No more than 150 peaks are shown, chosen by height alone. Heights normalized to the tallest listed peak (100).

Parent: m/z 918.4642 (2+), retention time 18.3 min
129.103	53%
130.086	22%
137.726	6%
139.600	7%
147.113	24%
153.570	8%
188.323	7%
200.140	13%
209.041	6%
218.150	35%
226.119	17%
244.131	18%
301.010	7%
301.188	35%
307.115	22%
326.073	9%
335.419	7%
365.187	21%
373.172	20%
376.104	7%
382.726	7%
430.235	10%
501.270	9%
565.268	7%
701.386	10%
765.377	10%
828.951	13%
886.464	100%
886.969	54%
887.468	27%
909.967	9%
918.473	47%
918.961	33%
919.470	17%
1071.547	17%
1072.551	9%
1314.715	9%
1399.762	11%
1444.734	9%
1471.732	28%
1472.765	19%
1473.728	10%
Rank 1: DKELSGLRGDLSAEM[+15.9949]AK (highly likely, 90%)
Formula: C75H130N22O29S
Calculated monoisotopic mass: 1834.9095 Da
Precursor mass error: +2.4 ppm
Share of listed intensity explained: 68%
Cleavages seen: 7 of 16
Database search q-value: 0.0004
From protein: Putative Outer membrane protein, OmpA/MotB family (NITMOv2_0198, A0A0K2G6R5)
Location: 252-268
Species: Nitrospira moscoviensis
Order not fixed by the main ion series: D1-K2, L4-D10, L11-S12, A13-E14
Fragment ions: 147.113: y1 +K, 218.150: y2 +A, 365.187: y3 +M[+15.9949], 565.268: y5 +AE, 765.377: y7 +LS, 244.131: b2 +DK, 373.172: b3 +E, 1071.547: b10, 1471.732: b14, 129.103: y1-H2O, 130.086: y1-NH3, 200.140: y2-H2O, 301.188: y3-CH4SO, 501.270: y5-CH4SO, 701.386: y7-CH4SO, 1399.762: y14-CH4SO, 226.119: b2-H2O, 886.464: precursor-CH4SO++, 909.967: precursor-NH3++, 886.969: precursor-CH4SO++ M+1, 887.468: precursor-CH4SO++ M+2, 1072.551: b10 M+1

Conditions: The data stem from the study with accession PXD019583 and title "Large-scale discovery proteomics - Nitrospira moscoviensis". The sample derives from Nitrospira moscoviensis. Conditions of this sample: strain: M-1; genome: NZ_CP011801.1; material: cells; medium: NOB mineral salts medium with nitrite; setting: membrane bioreactor, steady state; extract: membrane protein fraction (DDM solubilised). Digested with trypsin. Measured on Q Exactive.